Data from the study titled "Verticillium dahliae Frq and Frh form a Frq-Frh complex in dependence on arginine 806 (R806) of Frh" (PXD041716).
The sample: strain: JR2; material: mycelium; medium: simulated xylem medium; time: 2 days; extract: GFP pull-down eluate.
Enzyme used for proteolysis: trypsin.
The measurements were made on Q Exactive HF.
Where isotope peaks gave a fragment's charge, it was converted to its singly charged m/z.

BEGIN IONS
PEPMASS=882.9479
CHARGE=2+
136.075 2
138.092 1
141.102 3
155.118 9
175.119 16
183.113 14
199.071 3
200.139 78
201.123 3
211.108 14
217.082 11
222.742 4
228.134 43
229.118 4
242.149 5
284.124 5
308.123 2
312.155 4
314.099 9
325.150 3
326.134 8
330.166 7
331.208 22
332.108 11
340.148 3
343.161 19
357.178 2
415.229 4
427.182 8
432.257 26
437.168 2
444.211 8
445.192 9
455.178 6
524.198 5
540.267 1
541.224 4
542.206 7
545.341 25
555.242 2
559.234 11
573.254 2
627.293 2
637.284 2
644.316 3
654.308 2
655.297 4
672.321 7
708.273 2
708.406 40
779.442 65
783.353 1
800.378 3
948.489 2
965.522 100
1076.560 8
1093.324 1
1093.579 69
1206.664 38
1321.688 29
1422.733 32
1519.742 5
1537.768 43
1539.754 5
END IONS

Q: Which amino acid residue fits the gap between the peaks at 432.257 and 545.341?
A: Gap 113.084: leucine or isoleucine (L/I), residue mass 113.084.

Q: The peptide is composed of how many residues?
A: It contains 15 residues.

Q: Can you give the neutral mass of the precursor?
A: The expression (m/z − 1.00728) × 2 evaluates to 1763.881 Da.

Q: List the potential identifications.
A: NLDTDLQWAYLTGVR [0.99]

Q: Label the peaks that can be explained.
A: 175.119 y1+, 331.208 y3+, 432.257 y4+, 545.341 y5+, 708.406 y6+, 779.442 y7+, 965.522 y8+, 1093.579 y9+, 1206.664 y10+, 1321.688 y11+, 1422.733 y12+, 1537.768 y13+, 228.134 b2+, 343.161 b3+, 444.211 b4+, 559.234 b5+, 672.321 b6+, 800.378 b7+, 415.229 y4-NH3+, 948.489 y8-NH3+, 1076.560 y9-NH3+, 1519.742 y13-H2O+, 211.108 b2-NH3+, 325.150 b3-H2O+, 326.134 b3-NH3+, 427.182 b4-NH3+, 541.224 b5-H2O+, 542.206 b5-NH3+, 654.308 b6-H2O+, 655.297 b6-NH3+, 783.353 b7-NH3+, 200.139 a2+, 199.071 internal-DT-H2O, 201.123 internal-LD-CO, 217.082 internal-DT, 229.118 internal-LD, 242.149 internal-LQ, 312.155 internal-LDT-H2O, 314.099 internal-DTD-H2O, 330.166 internal-LDT, 332.108 internal-DTD, 357.178 internal-DLQ, 445.192 internal-LDTD, 136.075 imm. Y

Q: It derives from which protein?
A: Fructose-bisphosphate aldolase (BJF96_g46, A0A2J8D910), residues 290 to 304.